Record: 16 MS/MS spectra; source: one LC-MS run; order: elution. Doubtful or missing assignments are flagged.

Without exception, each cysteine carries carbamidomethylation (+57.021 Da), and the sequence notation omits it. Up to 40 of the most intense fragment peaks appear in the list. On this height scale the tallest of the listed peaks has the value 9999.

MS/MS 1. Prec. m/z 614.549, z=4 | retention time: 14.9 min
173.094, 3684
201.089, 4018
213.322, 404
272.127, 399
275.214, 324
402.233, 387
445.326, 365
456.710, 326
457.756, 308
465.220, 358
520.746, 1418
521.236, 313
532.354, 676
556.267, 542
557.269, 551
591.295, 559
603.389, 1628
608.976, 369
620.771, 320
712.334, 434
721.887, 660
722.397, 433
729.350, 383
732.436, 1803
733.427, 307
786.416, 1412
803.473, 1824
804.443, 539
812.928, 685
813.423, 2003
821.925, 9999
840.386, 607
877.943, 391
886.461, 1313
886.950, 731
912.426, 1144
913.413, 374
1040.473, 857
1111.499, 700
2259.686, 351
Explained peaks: -
First choice: no confident match

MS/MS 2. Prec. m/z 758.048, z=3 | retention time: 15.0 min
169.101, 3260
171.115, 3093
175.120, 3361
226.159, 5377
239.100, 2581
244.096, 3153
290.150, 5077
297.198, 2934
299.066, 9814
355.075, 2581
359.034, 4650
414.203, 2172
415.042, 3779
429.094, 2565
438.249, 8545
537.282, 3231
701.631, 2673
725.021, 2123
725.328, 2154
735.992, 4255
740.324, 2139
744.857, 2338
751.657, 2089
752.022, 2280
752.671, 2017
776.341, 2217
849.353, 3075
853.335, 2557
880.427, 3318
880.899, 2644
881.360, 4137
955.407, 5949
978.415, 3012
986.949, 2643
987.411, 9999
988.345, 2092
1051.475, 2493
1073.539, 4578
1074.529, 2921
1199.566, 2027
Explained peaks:
y4: 438.249
y10: 1073.539
y10^2: 537.282
y16^2: 880.427
y20^3: 725.021
b2 +VA: 171.115
b4 +EN: 414.203
b11: 1199.566
First choice: VAENVADKNEEPSSNHIPHGK, 90%

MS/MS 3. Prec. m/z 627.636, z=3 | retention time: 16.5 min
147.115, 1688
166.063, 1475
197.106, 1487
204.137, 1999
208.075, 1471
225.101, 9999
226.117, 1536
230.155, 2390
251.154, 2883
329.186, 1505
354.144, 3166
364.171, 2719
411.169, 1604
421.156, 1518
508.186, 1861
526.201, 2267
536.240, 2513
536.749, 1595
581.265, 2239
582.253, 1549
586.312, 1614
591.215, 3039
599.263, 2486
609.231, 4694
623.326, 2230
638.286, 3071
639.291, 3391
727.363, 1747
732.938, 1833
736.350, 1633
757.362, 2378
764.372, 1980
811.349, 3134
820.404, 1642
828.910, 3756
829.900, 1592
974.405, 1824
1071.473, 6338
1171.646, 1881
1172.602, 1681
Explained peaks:
y1 +K: 147.115
y2 +G: 204.137
y3 +C: 364.171
y7: 811.349
y8 +Y: 974.405
y9 +P: 1071.473
y9^2: 536.240
y14^2: 764.372
y15^2 +E: 828.910
b2 +SH: 225.101
b3 +E: 354.144
b4 +G: 411.169
b6 +GI: 581.265
y13-17^2: 727.363
a2: 197.106
internal-GGIT: 329.186
First choice: SHEGGITKPYTCSVCGK, 99%

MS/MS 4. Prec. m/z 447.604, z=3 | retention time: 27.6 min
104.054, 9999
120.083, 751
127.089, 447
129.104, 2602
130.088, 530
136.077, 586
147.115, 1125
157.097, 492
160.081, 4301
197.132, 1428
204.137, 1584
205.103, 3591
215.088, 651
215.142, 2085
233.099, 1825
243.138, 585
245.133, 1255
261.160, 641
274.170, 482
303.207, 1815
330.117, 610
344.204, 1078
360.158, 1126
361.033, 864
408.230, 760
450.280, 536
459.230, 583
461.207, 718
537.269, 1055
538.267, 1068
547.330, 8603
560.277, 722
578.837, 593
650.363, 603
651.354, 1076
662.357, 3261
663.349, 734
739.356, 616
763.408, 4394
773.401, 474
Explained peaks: -
First choice: no peptide assigned

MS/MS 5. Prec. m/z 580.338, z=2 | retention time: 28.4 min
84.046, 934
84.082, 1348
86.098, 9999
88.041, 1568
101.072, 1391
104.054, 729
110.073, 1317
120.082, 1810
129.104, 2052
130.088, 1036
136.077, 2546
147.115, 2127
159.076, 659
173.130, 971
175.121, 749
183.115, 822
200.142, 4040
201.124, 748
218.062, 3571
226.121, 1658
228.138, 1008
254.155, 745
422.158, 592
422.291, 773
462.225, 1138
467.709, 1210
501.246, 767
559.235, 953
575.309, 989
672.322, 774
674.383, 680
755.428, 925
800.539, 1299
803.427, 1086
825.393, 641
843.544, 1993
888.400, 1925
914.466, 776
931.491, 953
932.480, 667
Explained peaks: -
First choice: no reliable match

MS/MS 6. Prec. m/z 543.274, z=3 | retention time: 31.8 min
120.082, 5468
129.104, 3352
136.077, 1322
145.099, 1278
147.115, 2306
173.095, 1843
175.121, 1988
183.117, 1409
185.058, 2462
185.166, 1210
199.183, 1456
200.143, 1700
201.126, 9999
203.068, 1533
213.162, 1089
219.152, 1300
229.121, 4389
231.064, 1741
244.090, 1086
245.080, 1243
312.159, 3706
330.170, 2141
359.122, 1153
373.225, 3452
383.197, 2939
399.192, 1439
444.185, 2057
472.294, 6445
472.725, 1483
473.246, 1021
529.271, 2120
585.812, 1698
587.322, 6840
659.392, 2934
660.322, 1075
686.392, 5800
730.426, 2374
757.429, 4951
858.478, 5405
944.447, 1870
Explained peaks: -
First choice: unknown

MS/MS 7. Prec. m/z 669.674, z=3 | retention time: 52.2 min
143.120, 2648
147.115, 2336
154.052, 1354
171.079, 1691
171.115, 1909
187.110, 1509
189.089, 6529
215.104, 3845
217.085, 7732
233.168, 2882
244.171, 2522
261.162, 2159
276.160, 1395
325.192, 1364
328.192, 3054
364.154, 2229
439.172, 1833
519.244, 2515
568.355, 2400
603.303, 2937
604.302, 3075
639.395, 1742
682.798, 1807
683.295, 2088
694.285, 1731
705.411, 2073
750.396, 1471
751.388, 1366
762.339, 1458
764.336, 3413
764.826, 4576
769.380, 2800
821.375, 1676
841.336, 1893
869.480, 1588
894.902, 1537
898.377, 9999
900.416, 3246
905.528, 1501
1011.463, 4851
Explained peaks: -
First choice: unassigned

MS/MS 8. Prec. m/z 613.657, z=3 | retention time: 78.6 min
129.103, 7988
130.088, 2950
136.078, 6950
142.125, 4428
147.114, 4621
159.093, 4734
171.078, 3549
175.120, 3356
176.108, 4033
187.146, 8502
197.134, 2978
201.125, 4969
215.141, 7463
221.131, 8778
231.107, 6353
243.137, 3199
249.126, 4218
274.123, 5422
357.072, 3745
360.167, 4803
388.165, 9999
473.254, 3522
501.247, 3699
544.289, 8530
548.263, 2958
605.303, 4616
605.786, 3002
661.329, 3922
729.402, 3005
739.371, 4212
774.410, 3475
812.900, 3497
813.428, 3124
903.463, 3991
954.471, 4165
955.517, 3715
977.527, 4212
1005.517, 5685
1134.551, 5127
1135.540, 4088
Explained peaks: -
First choice: no confident match

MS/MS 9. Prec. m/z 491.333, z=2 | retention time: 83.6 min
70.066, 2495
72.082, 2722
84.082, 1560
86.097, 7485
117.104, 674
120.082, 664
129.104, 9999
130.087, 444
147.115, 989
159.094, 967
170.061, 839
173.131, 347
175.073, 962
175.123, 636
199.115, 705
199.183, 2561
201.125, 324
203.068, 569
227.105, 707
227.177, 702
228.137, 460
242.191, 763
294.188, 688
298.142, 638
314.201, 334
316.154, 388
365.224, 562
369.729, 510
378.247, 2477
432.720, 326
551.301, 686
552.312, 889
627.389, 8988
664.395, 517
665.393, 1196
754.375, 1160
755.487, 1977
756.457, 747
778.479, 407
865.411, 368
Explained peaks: -
First choice: unassigned

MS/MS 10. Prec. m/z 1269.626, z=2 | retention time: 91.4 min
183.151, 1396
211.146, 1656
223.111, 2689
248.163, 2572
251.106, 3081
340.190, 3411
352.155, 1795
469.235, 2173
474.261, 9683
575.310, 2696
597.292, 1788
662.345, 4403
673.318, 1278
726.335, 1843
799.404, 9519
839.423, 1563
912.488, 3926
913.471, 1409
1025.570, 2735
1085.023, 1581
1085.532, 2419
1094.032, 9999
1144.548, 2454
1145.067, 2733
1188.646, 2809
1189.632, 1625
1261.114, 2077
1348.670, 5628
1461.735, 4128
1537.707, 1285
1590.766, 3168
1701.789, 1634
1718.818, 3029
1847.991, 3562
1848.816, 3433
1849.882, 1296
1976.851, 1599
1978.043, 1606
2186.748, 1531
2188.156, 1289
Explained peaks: -
First choice: no reliable match

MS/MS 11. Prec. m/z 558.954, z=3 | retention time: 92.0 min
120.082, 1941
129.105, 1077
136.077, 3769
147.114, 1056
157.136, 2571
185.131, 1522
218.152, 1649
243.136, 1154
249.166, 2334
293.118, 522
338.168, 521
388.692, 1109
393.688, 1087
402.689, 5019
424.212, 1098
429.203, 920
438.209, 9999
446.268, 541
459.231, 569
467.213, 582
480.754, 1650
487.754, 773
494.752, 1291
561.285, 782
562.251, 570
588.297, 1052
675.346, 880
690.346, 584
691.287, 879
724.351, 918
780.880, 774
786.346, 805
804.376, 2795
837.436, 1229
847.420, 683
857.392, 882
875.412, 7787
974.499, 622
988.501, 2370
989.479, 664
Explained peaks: -
First choice: unassigned

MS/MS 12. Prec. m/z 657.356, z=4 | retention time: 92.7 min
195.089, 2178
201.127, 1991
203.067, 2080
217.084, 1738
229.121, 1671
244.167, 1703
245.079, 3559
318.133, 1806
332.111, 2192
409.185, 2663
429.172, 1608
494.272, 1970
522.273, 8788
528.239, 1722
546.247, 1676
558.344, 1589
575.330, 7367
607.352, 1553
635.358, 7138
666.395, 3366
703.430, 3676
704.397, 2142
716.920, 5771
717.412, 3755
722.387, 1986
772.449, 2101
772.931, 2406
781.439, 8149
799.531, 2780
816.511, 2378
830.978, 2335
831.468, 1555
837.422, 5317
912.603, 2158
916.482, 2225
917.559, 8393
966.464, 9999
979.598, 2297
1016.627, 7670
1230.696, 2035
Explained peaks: -
First choice: unidentified

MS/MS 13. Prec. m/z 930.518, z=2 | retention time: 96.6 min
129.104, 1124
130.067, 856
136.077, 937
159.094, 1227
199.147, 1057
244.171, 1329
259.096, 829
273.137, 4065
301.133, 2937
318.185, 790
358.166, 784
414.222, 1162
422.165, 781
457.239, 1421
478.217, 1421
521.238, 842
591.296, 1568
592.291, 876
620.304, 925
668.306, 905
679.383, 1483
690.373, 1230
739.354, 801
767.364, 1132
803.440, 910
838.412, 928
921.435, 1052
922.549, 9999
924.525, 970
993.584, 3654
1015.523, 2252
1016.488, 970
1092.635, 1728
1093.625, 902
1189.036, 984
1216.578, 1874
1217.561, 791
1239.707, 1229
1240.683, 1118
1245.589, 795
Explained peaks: -
First choice: unknown

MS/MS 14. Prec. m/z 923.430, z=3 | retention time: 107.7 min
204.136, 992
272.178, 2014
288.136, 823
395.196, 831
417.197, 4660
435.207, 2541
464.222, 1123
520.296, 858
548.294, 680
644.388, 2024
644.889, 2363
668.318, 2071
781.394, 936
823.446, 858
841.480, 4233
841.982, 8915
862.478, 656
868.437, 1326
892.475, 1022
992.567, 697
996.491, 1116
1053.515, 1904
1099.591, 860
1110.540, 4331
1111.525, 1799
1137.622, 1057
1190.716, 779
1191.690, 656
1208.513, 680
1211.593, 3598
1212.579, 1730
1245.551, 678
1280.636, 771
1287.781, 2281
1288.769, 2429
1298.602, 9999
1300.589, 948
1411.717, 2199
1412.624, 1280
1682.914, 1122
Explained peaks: -
First choice: unidentified

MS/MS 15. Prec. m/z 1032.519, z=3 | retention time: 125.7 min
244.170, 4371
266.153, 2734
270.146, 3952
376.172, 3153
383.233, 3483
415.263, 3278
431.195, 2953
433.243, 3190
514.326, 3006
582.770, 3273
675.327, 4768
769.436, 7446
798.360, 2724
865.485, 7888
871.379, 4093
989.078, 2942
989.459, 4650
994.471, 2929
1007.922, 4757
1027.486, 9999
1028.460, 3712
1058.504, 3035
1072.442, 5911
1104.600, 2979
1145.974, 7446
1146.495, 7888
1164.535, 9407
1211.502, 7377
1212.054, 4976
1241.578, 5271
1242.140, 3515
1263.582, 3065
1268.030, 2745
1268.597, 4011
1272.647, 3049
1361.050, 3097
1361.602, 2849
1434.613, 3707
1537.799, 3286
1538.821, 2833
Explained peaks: -
First choice: unassigned

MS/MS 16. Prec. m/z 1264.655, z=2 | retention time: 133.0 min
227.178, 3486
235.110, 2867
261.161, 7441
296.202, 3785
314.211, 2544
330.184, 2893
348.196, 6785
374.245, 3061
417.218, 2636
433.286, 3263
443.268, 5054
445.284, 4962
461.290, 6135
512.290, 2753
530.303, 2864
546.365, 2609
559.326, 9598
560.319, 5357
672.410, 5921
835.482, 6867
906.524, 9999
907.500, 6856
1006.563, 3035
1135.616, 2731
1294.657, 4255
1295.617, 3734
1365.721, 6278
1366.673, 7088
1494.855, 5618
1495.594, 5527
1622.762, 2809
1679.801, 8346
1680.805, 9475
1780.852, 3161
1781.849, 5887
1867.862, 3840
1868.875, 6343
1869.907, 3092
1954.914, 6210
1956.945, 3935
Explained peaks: -
First choice: no reliable match

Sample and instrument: Sample species: Homo sapiens. Sample details: strain: HK-2; material: cells; treatment: sodium oxalate. Proteolysis: trypsin. Setup: Q Exactive, HCD.